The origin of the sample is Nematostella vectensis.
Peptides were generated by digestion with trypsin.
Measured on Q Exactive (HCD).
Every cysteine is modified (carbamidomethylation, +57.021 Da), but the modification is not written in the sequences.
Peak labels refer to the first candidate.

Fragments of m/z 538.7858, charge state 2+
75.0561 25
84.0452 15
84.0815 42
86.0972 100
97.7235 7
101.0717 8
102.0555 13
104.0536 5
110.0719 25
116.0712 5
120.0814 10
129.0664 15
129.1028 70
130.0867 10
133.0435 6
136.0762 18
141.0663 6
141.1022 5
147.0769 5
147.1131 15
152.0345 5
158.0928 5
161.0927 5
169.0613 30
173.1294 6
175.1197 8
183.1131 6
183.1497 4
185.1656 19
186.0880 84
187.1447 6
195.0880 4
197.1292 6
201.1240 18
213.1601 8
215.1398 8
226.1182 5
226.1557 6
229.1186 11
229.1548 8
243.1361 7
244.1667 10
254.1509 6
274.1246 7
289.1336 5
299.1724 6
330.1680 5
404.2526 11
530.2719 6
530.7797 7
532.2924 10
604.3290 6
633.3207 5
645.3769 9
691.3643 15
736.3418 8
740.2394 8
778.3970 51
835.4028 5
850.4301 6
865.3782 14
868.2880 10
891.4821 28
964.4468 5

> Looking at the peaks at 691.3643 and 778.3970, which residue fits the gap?
Observed difference: 87.0327. Matching residue: serine (S). Residue mass: 87.0320.

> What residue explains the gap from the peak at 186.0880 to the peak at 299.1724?
Spacing 113.0844 -> leucine or isoleucine (L/I), residue mass 113.0841.

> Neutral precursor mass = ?
In daltons, 1075.557, from (m/z − 1.00728) × 2.

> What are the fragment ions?
84.0452	E-H2O immonium
84.0815	K-NH3 immonium
86.0972	L/I immonium
101.0717	Q immonium
102.0555	E immonium
129.1028	y1-H2O+
130.0867	y1-NH3+
147.1131	y1+
158.0928	a2+
169.0613	b2-NH3+
173.1294	int(IS-CO)
183.1131	int(IS-H2O)
186.0880	b2+
201.1240	int(IS)
299.1724	b3+
404.2526	y4+
530.2719	parent-NH3++
604.3290	y6+
691.3643	y7+
778.3970	y8+
891.4821	y9+

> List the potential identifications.
1) GQISSAEGSLK	0.99

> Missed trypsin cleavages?
None.

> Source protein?
Uncharacterized protein (NEMVEDRAFT_v1g209643, A7SBC1), residues 833 to 843.

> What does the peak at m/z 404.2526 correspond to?
It is y4+ at m/z 404.2526: the last 4 residues (GSLK), charge 1+.